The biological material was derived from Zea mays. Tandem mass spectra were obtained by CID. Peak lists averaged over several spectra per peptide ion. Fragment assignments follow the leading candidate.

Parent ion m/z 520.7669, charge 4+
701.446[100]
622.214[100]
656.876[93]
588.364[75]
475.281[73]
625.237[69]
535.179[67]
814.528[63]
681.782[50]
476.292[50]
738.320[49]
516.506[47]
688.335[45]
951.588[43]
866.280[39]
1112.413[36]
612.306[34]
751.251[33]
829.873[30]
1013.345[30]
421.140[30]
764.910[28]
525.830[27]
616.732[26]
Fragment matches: 421.140 -> b4-NH3; 475.281 -> y4; 476.292 -> y8++; 516.506 -> precursor-NH3++++; 525.830 -> y9++; 535.179 -> b5-NH3; 588.364 -> y5; 622.214 -> b6-NH3; 625.237 -> b11-NH3++; 656.876 -> y11++; 681.782 -> b12-NH3++; 701.446 -> y6; 738.320 -> b13-NH3++; 751.251 -> b7-NH3; 764.910 -> y13++; 814.528 -> y7; 866.280 -> b8-NH3; 951.588 -> y8; 1013.345 -> b9-NH3; 1112.413 -> b10-NH3
Candidates, best first: {"QGDHNSEDFVHLLLSLQK": "90%"}
Formula: C91H142N26O30
Protein: 3-hydroxyindolin-2-one monooxygenase (CYP71C1, Q43250)
Residues: 291-308
Organism: Zea mays
Order taken from the database: Q1-N5, S6-E7, D8-F9, S15-K18